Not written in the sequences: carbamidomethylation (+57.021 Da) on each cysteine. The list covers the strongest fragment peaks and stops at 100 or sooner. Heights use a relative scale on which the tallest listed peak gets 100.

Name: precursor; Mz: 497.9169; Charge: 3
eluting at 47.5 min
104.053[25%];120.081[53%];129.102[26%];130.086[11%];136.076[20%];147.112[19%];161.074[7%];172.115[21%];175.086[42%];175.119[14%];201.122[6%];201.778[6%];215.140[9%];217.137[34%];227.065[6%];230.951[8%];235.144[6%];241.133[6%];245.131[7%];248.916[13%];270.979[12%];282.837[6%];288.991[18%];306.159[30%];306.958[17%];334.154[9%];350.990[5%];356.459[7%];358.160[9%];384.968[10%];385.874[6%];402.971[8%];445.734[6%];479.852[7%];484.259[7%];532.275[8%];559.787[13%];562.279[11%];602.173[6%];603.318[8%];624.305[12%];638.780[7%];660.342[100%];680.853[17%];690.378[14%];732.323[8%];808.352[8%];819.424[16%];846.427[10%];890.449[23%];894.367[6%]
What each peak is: 147.11 [y1+ +K] | 562.28 [y5+] | 690.38 [y6+ +K] | 819.42 [y7+ +E] | 890.45 [y8+ +A] | 445.73 [y8++] | 559.79 [y10++ +DI] | 624.31 [y11++ +E] | 680.85 [y12++ +L] | 245.13 [b2+ +ML] | 129.10 [y1-H2O+] | 130.09 [y1-NH3+] | 217.14 [a2+] | 358.16 [internal LED] | 104.05 [immonium M]
Shortlist:
1. MLEDIAEKSQAEK: 99%
Modified residues: none
Monoisotopic mass: 1490.7287 Da
Share of listed intensity explained: 32%
Cleavages seen: 8 of 12
From protein: Citrate synthase (BATR1942_02320, A0ABM5LU94)
Position in protein: 223-235
Species: Bacillus atrophaeus
Precursor neutral mass: 1490.729 Da

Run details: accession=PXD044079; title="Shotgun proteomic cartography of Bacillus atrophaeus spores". Material from Bacillus atrophaeus ATCC 9372 was analysed. Protease used: trypsin. Instrument | Q Exactive HF.